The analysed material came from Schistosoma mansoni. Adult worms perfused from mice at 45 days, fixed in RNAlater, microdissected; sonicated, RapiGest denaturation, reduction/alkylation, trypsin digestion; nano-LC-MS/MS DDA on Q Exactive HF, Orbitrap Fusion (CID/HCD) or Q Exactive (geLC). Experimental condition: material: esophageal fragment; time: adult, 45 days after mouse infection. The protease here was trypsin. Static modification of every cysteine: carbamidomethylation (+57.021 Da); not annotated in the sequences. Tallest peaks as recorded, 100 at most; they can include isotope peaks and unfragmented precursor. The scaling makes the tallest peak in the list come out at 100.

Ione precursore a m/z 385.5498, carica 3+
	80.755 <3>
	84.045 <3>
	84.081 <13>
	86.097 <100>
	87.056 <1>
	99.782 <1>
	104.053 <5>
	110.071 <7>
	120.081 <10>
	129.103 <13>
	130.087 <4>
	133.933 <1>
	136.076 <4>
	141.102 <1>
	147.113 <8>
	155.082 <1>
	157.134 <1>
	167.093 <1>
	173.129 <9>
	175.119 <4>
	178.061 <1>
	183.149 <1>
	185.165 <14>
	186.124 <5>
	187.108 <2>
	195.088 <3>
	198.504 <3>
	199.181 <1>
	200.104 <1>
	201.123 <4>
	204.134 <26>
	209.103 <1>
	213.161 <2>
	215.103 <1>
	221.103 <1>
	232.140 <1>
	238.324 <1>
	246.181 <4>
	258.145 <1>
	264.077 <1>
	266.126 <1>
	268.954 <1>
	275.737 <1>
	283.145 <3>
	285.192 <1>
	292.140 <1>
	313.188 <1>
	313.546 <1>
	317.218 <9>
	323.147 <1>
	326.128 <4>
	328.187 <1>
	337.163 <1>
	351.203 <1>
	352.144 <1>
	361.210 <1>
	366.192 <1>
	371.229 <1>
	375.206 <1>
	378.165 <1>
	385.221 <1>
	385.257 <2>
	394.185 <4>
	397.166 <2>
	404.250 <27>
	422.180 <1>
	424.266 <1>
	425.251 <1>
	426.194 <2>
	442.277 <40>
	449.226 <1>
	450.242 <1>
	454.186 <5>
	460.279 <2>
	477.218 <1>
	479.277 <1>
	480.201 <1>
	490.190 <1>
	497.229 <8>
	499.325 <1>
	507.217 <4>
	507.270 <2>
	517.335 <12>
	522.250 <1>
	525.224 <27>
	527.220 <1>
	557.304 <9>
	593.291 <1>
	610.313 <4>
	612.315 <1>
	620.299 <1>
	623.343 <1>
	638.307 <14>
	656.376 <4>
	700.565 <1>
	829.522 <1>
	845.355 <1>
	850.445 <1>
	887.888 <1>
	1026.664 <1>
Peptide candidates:
#1 MGHAGAIISLGK, 99%
Bond coverage: 9 of 11
Source protein: Succinate--CoA ligase [ADP/GDP-forming] subunit alpha, mitochondrial (G4VI16)
Location: 298-309
Observed mass: 1153.628 Da
Order taken from the database: M1-H3
Peaks accounted for: 86.097 imm(L/I), 525.224 b6, 404.250 y4, 204.134 y2, 638.307 b7, 129.103 y1-H2O, 84.081 imm(K-NH3), 517.335 y5, 317.218 y3, 173.129 int. IS-CO, 147.113 y1, 497.229 a6, 110.071 imm(H), 186.124 y2-H2O, 454.186 b5, 104.053 imm(M), 610.313 a7, 201.123 int. IS, 507.217 b6-H2O, 326.128 b3, 130.087 y1-NH3, 195.088 int. GH, 426.194 a5, 187.108 y2-NH3, 397.166 b4, 266.126 int. GHA, 829.522 y9, 620.299 b7-H2O, 337.163 int. HAGA, 323.147 int. GHAG, 209.103 int. HA, 167.093 int. GH-CO, 371.229 y8-NH3++, 313.188 int. AGAI, 258.145 int. SLG, 499.325 y5-H2O, 200.104 int. AGA
Likely co-fragmented peptide: IVDPLGR, 2+, precursor 385.23. Ions: 175.119 y1, 213.161 b2, 232.140 y2, 328.187 b3, 442.277 y4, 557.304 y5, 656.376 y6